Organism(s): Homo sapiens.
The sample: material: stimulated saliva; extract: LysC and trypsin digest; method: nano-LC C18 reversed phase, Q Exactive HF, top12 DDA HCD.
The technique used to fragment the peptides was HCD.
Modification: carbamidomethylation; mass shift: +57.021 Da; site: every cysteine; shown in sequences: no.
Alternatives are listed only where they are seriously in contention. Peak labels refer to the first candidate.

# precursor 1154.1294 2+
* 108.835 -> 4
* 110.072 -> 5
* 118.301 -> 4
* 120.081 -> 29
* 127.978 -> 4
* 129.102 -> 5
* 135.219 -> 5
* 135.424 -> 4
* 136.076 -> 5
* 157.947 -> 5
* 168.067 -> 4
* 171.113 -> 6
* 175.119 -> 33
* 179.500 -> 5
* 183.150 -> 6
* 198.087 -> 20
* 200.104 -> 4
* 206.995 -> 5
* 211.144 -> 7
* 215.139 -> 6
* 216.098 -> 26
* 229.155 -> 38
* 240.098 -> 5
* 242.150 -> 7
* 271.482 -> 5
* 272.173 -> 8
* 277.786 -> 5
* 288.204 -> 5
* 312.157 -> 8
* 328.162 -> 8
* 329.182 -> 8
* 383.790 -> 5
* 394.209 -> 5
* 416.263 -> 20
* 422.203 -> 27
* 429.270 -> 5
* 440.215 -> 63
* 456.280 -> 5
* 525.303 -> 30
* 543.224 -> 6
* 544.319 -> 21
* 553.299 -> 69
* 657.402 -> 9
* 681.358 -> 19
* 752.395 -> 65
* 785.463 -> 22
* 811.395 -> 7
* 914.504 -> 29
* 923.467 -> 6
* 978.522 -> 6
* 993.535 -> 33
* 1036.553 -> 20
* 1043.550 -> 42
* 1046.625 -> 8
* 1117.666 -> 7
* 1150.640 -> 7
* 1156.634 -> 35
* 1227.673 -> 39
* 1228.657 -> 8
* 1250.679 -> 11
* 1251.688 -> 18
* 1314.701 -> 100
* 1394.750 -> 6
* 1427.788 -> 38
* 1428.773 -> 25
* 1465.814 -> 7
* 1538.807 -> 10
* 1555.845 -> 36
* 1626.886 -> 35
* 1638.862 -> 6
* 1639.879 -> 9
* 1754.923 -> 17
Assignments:
mz,ion
1314.701,y11
553.299,b5
752.395,b7
440.215,b4
1043.550,y8
1227.673,y10
1427.788,y12
1555.845,y13
1626.886,y14
1156.634,y9
993.535,b9
175.119,y1
525.303,a5
914.504,y7
422.203,b4-18
216.098,internal SQ
785.463,y6
544.319,y4
198.087,internal SQ-18
416.263,y3
681.358,b6
1538.807,y13-17
657.402,y5
312.157,b3
329.182,internal LSQ
328.162,internal QAQ
242.150,internal QI
288.204,y2
200.104,internal QA
ID: (pyro)-QLSQIQAQISALEEQLQQIR (0.90)
Monoisotopic mass: 2306.2230 Da
Error: +9.2 ppm
Source protein: Keratin, type I cytoskeletal 10 (KRT10, P13645)
Precursor neutral mass: 2306.244 Da
Residues the ladder does not order: Q1-S3